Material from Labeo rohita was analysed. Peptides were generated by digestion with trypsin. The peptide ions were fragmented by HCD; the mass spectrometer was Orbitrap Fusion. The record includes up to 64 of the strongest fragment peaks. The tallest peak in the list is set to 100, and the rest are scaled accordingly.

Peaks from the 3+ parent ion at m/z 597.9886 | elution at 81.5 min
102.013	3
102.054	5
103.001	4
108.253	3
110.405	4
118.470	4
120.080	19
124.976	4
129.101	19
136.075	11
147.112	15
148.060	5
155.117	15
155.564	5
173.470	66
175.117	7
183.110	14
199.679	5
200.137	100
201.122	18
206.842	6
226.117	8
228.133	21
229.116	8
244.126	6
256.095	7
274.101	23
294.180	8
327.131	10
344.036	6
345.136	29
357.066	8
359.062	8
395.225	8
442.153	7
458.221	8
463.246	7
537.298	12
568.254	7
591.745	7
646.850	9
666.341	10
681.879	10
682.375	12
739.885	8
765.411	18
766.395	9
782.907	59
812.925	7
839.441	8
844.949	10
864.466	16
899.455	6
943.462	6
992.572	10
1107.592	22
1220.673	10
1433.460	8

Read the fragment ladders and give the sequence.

Taking the precursor at m/z 597.9886 with its charge of 3+, we get a neutral mass of 1790.944 Da.

y ladder (C-terminus first), start = water + proton (19.018):
y1 147.112: +128.094 = K
y2 294.180: +147.068 = F
y3 395.225: +101.045 = T
y5 537.298: +142.073 = tentatively A + A
y6 666.341: +129.043 = E
y7 765.411: +99.070 = V
y8 864.466: +99.055 = V
y9 992.572: +128.106 = K
y10 1107.592: +115.020 = D
y11 1220.673: +113.081 = L/I
Going from the last y ion to the whole peptide (MH+): 571.28 = a gap, left open

Putting the steps together: [571.28 Da]LDKVVE[142.073 Da]TFK. This is not a full sequence. Leu and Ile weigh the same, so both are written L.

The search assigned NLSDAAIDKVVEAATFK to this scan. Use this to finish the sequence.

NLSDAA weighs 571.260, for the gap of 571.28.
AA weighs 142.074, for the gap of 142.073.
Calculated mass 1790.941 Da; observed 1790.944 Da.

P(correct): 0.99
Marked peaks:
* 147.112 = y1
* 294.180 = y2
* 395.225 = y3
* 537.298 = y5
* 666.341 = y6
* 765.411 = y7
* 864.466 = y8
* 992.572 = y9
* 1107.592 = y10
* 1220.673 = y11
* 681.879 = y13^2
* 782.907 = y15^2
* 839.441 = y16^2
* 228.133 = b2
* 129.101 = y1-H2O
* 200.137 = a2
* 183.110 = int LS-H2O
* 201.122 = int LS
* 229.116 = int ID
* 244.126 = int DK
* 274.101 = int SDA
* 345.136 = int SDAA
* 102.054 = imm E
* 120.080 = imm F
* 682.375 = y13^2+i